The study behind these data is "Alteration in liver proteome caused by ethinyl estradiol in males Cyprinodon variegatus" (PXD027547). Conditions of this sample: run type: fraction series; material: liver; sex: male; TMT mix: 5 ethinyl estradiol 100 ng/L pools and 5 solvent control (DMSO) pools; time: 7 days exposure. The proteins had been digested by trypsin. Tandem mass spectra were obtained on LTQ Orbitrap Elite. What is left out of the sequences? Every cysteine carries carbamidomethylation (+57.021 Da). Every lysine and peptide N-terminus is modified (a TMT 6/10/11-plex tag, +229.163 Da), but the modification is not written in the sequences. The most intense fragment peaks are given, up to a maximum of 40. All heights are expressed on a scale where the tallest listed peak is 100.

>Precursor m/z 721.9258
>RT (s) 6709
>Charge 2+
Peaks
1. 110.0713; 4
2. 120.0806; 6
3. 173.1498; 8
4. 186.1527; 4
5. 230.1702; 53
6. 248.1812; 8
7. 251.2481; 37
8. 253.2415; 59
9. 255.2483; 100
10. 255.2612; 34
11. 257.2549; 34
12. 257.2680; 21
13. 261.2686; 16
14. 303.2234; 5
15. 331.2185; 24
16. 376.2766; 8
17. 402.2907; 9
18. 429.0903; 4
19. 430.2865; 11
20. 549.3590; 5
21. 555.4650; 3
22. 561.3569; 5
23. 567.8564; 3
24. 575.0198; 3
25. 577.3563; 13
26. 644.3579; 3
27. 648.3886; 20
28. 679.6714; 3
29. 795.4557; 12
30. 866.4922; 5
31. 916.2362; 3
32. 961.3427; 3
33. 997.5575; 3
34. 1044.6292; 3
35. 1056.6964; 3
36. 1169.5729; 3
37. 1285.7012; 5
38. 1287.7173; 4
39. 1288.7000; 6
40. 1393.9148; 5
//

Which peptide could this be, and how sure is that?
TVFAFSGQK
Confidence: 0.99

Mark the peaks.
120.0806 is imm(F); 230.1702 is whole tag; 303.2234 is a1+; 331.2185 is b1+; 376.2766 is y1+; 402.2907 is a2+; 430.2865 is b2+; 549.3590 is a3+; 561.3569 is y3+; 577.3563 is b3+; 648.3886 is b4+; 795.4557 is b5+; 866.4922 is y6+

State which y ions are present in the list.
y1, y3 and y6.

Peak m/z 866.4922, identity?
Assignment for m/z 866.4922: y6+, i.e. the last 6 residues (AFSGQK), charge 1+.

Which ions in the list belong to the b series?
b1, b2, b3, b4 and b5.